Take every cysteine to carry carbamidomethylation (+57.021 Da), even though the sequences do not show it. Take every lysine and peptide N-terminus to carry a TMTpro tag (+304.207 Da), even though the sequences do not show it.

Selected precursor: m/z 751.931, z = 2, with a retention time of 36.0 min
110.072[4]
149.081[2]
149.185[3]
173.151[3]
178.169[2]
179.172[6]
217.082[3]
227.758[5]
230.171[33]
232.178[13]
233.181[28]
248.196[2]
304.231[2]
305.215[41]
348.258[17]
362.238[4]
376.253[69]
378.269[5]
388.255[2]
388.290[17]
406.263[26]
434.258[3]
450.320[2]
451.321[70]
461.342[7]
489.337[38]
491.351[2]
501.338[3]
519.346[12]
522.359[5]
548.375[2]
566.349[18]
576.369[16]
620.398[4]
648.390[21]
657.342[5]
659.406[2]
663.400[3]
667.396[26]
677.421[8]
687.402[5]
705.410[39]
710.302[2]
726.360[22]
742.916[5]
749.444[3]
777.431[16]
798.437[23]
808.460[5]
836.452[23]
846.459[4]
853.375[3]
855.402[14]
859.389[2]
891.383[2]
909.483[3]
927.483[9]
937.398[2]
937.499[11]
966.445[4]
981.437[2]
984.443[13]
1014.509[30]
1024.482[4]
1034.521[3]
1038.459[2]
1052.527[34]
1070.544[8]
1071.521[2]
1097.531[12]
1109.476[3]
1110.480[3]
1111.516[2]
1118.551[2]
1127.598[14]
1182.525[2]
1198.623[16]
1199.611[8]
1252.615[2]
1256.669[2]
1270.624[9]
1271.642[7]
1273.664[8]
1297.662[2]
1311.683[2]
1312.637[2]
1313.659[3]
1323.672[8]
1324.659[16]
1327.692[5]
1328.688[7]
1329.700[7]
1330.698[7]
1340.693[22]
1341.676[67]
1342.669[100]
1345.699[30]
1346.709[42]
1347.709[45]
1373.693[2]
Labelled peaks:
451.32,y1 +K
566.35,y2 +D
667.40,y3 +T
798.44,y4 +M
927.48,y5 +E
1014.51,y6 +S
1127.60,y7 +I
376.25,b1 +A
489.34,b2 +I
576.37,b3 +S
705.41,b4 +E
836.45,b5 +M
937.50,b6 +T
1052.53,b7 +D
687.40,b4-18
1034.52,b7-18
348.26,a1
461.34,a2
548.38,a3
677.42,a4
808.46,a5
742.92,p-18^2
305.22,whole tag
Peptide: AISEMTDK - fairly high
Molecular formula: C52[13C]14H113N11[15N]4O21S
Explained intensity: 40%
Protein: ADP-ribosylation factor 4 (ARF4, P18085)
Location: 135-142
Termini: one end was not made by the enzyme

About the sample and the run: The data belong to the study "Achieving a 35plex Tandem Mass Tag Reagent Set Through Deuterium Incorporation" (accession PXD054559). Species: Homo sapiens. Experimental condition: material: cells. Peptides were produced with trypsin as the protease. Fragment ions were generated by HCD.